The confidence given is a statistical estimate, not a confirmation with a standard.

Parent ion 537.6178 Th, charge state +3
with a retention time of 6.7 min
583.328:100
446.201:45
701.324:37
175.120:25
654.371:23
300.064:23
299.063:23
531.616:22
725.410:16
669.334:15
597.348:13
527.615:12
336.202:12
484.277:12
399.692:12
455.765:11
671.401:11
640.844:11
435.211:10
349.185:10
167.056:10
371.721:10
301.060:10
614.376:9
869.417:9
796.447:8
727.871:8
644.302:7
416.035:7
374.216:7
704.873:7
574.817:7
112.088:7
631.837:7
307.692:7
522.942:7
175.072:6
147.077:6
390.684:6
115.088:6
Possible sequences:
1. SSRDPTGPAAGPSRVR - 99%
Mods: none; Precursor mass error: +1.9 ppm; Cleavages seen: 11 of 15; Species: Homo sapiens; Order taken from the database: P5-T6, P12-R14
Peak annotations: y1 = 175.12, y5 = 614.38, y5^2+ = 307.69, y6 = 671.40, y6^2+ = 336.20, y7^2+ = 371.72, y9^2+ = 455.77, y10^2+ = 484.28, y12^2+ = 583.33, y13^2+ = 640.84, b2 = 175.07, b4 = 446.20, b6 = 644.30, b7 = 701.32, b8^2+ = 399.69, b9 = 869.42, b9^2+ = 435.21, b14^2+ = 669.33, y5-NH3 = 597.35, y6-NH3 = 654.37, y7-NH3 = 725.41, y8-NH3 = 796.45, y12-NH3^2+ = 574.82, y13-H2O^2+ = 631.84, b8-H2O^2+ = 390.68, a2 = 147.08, precursor-H2O^3+ = 531.62, immonium R-NH3 = 112.09

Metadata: Sample species: Homo sapiens. Frag. method: HCD.